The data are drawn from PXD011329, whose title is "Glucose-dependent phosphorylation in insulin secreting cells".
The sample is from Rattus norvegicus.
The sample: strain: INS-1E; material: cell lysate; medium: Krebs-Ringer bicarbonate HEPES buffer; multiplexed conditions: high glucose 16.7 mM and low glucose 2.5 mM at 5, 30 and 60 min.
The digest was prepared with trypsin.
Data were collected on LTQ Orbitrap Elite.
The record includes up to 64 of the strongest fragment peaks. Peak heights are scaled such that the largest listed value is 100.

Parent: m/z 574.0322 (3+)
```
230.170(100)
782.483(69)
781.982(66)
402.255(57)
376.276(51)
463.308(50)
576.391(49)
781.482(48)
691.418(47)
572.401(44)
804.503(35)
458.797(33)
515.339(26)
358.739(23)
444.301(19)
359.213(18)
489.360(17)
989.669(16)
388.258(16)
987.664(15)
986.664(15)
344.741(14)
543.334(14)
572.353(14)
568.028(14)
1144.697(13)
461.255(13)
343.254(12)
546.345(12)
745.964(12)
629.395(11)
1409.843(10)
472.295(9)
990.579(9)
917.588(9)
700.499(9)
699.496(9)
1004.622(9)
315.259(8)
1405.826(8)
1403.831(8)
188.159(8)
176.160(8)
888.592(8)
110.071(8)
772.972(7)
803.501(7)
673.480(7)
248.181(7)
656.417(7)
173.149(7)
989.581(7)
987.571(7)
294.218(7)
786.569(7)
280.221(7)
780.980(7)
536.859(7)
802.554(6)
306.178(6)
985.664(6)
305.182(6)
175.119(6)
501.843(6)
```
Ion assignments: 376.276 is y1, 463.308 is y2, 576.391 is y3, 691.418 is y4, 804.503 is y5, 917.588 is y6, 1004.622 is y7, 294.218 is b1²⁺, 358.739 is b2²⁺, 803.501 is b3, 402.255 is b3²⁺, 458.797 is b4²⁺, 515.339 is b5²⁺, 1144.697 is b6, 629.395 is b7²⁺, 568.028 is p-H2O³⁺, 230.170 is intact tag
Suggested sequence: [+229.1629]-K[+229.1629]ESILDLSK[+229.1629]
Chance of being right: 0.99
Modified residues: a TMT 6/10/11-plex tag on the N-terminus, a TMT 6/10/11-plex tag on K1 and a TMT 6/10/11-plex tag on K9
Chemical formula: C69[13C]12H141N14[15N]3O22
Explained intensity: 46%
Bonds covered: 8 of 8
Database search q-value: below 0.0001